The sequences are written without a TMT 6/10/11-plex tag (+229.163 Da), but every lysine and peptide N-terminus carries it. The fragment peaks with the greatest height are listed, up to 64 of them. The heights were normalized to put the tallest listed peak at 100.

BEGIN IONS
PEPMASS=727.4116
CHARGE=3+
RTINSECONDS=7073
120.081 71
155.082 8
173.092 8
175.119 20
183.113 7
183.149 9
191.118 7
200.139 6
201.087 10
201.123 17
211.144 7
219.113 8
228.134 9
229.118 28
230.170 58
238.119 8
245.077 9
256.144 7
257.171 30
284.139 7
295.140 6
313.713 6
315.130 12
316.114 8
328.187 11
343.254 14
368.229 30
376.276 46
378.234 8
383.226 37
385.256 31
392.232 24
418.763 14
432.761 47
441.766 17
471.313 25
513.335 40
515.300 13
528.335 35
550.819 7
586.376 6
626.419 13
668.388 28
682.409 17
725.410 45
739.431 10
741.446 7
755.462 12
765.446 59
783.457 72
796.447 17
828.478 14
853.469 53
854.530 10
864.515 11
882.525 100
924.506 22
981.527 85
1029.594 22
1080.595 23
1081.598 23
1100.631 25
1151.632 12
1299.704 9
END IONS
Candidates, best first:
1. IQGPGTVFAVGAGAGPWPIR: 99%
Formula: C99[13C]4H159N26[15N]O25 | Calculated monoisotopic mass: 2179.2105 Da | Matched intensity: 69% | Backbone bonds with an ion: 16 of 19 | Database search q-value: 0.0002 | Protein's organism: Drosophila melanogaster | Residues whose order the peaks leave open: P4-G5, P16-W17, P18-I19
Peak assignments: 175.119 = y1, 385.256 = y3, 668.388 = y5, 725.410 = y6, 796.447 = y7, 853.469 = y8, 924.506 = y9, 981.527 = y10, 1080.595 = y11, 1151.632 = y12, 343.254 = b1, 471.313 = b2, 528.335 = b3, 682.409 = b5, 783.457 = b6, 882.525 = b7, 1029.594 = b8, 1100.631 = b9, 368.229 = y3-NH3, 765.446 = b6-H2O, 864.515 = b7-H2O, 755.462 = a6, 854.530 = a7, 155.082 = internal-GP, 183.113 = internal-TV-H2O, 183.149 = internal-PI-CO, 191.118 = internal-FA-CO, 201.123 = internal-TV, 211.144 = internal-PI, 219.113 = internal-FA, 228.134 = internal-AVG, 256.144 = internal-PW-CO, 284.139 = internal-PW, 120.081 = imm F, 230.170 = intact tag, 1081.598 = y11 isotope

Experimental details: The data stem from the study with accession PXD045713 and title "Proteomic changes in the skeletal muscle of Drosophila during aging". The material is from Drosophila melanogaster. Protein cleavage by trypsin. MS instrument: Orbitrap Fusion | fragmentation: HCD.